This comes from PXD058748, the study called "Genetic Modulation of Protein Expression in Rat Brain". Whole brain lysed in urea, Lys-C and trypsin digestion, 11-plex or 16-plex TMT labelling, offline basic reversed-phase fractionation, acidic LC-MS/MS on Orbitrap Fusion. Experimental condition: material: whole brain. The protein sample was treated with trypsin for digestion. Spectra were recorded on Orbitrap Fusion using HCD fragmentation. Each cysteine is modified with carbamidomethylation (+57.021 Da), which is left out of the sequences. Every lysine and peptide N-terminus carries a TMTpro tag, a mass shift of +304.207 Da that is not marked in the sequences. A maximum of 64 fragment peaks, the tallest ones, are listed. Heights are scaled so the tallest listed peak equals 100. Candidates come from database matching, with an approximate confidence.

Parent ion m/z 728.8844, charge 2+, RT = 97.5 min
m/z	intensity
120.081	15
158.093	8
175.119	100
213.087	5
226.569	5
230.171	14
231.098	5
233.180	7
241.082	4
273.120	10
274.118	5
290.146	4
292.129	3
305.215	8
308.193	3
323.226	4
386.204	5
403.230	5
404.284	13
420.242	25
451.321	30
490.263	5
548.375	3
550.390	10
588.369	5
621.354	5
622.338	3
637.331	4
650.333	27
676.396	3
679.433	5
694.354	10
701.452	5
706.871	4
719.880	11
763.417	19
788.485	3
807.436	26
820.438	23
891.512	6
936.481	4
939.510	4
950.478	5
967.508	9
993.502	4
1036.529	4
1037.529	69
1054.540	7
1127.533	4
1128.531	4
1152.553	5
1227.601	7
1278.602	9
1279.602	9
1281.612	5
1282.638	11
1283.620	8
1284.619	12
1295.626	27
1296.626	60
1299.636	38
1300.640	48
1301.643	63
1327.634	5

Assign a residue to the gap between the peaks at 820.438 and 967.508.
The observed gap, 147.070, agrees with the residue mass of phenylalanine (F), 147.068.

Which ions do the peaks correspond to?
* 120.081 = imm. F
* 158.093 = y1-NH3
* 175.119 = y1
* 213.087 = internal-TE-H2O
* 231.098 = internal-TE
* 273.120 = y2-NH3
* 274.118 = internal-GFS-H2O
* 290.146 = y2
* 292.129 = internal-GFS
* 305.215 = cleaved tag
* 386.204 = y3-NH3
* 403.230 = y3
* 420.242 = b1
* 490.263 = y4
* 622.338 = a3
* 637.331 = y5
* 650.333 = b3
* 694.354 = y6
* 719.880 = precursor-H2O++
* 763.417 = b4
* 807.436 = y7
* 820.438 = b5
* 936.481 = y8
* 939.510 = a6
* 967.508 = b6
* 1036.529 = b7-H2O
* 1037.529 = y9
* 1054.540 = b7

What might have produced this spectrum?
1. DTEIGFSLDR [99%]

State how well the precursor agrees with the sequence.
Theoretical m/z 728.8838; mass error +0.8 ppm.

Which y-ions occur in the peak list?
y1, y2, y3, y4, y5, y6, y7, y8 and y9.